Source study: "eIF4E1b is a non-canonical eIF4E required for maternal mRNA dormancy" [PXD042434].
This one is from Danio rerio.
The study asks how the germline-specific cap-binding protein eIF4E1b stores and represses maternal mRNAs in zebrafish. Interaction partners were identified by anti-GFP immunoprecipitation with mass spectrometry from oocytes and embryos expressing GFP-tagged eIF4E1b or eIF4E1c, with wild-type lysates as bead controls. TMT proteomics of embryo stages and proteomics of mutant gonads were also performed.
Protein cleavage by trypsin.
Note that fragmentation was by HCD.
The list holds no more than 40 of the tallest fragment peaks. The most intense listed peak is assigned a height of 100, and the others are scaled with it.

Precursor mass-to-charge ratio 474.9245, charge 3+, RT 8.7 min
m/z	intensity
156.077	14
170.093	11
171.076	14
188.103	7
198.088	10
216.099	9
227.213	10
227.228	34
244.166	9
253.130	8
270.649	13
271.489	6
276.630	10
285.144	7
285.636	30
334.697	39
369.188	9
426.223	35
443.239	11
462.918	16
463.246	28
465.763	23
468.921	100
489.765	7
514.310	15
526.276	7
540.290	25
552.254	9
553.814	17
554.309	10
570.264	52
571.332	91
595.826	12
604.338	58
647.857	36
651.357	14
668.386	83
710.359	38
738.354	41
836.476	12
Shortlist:
* QSTNRPAPGGGRPK | 99%
PTMs: none
Elemental formula: C58H99N23O19
Bonds covered: 8 of 13
Organism: Danio rerio
Fragment ions:
a2 188.103
b2-H2O 198.088
b2 216.099
y2 244.166
b5-H2O++ 285.144
b5-NH3++ 285.636
y7++ 334.697
b7-H2O++ 369.188
p-H2O+++ 468.921
y5 514.310
y11++ 553.814
y6-NH3 554.309
b5-NH3 570.264
y6 571.332
y12-NH3++ 595.826
y12++ 604.338
y13++ 647.857
y7-NH3 651.357
y7 668.386
b7-NH3 738.354
y9 836.476